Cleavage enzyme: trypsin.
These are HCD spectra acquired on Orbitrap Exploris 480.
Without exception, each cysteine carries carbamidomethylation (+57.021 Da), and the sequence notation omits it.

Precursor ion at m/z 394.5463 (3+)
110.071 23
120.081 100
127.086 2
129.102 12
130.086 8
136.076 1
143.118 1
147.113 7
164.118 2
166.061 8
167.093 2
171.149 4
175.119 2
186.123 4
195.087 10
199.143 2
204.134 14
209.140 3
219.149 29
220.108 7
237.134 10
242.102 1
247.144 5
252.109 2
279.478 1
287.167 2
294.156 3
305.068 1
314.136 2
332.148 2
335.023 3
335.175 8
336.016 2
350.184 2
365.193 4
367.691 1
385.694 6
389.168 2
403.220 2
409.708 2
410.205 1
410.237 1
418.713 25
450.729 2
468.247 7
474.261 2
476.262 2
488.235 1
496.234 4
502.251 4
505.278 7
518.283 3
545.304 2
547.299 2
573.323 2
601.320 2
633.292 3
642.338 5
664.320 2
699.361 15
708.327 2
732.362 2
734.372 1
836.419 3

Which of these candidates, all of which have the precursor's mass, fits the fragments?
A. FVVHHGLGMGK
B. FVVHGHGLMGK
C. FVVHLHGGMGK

B, FVVHGHGLMGK. Counting the matched b and y ions gives 10 for A, 13 for B and 9 for C.

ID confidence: 99%
Peak assignments: 147.113 (y1 +K), 204.134 (y2 +G), 335.175 (y3 +M), 505.278 (y5 +GL), 642.338 (y6 +H), 699.361 (y7 +G), 350.184 (y7++), 836.419 (y8 +H), 418.713 (y8++), 279.478 (y8+++), 468.247 (y9++ +V), 247.144 (b2 +FV), 734.372 (b7), 367.691 (b7++), 129.102 (y1-H2O), 130.086 (y1-NH3), 186.123 (y2-H2O), 219.149 (a2), 167.093 (int HG-CO), 171.149 (int VV-CO), 195.087 (int HG), 199.143 (int VV), 209.140 (int VH-CO), 237.134 (int VH), 252.109 (int GHG), 294.156 (int VHG), 332.148 (int HGH), 365.193 (int GHGL), 389.168 (int HGHG), 110.071 (imm. H), 120.081 (imm. F)